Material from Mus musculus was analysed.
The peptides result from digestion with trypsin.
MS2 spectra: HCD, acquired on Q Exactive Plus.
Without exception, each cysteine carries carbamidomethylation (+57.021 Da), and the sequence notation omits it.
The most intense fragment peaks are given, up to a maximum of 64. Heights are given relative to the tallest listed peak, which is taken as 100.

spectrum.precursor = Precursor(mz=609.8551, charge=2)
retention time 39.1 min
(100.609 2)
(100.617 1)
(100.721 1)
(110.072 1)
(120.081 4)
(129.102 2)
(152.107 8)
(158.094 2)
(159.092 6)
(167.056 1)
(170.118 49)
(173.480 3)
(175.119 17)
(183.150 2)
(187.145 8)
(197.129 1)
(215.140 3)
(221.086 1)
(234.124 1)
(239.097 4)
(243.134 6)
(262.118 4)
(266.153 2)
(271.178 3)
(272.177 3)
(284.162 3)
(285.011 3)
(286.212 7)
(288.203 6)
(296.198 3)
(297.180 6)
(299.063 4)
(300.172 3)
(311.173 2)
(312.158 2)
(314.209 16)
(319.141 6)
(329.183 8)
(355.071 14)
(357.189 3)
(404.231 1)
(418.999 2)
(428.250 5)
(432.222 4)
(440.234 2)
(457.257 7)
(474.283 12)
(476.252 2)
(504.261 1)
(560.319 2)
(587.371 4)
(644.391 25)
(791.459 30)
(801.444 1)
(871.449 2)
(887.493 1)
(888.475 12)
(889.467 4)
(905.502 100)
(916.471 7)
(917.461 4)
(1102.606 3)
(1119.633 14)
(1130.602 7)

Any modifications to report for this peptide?
Modified: yes (hydroxyisobutyrylation on K2).

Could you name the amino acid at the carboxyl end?
Arginine, symbol R.

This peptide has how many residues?
Number of residues: 9.

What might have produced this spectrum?
VK[hydroxyisobutyryl]NFGIWLR, high, 90%

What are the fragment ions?
  175.119 y1
  288.203 y2
  474.283 y3
  587.371 y4
  644.391 y5
  791.459 y6
  905.502 y7
  1119.633 y8
  560.319 y8++
  314.209 b2
  428.250 b3
  158.094 y1-NH3
  271.178 y2-NH3
  457.257 y3-NH3
  888.475 y7-NH3
  1102.606 y8-NH3
  296.198 b2-H2O
  297.180 b2-NH3
  286.212 a2
  234.124 int(NF-CO)
  262.118 int(NF)
  272.177 int(IW-CO)
  300.172 int(IW)
  319.141 int(NFG)
  329.183 int(K[hydroxyisobutyryl]N)
  476.252 int(K[hydroxyisobutyryl]NF)
  504.261 int(FGIW)
  120.081 immonium F
  159.092 immonium W

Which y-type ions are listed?
y1, y2, y3, y4, y5, y6, y7 and y8.

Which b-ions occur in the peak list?
b2 and b3.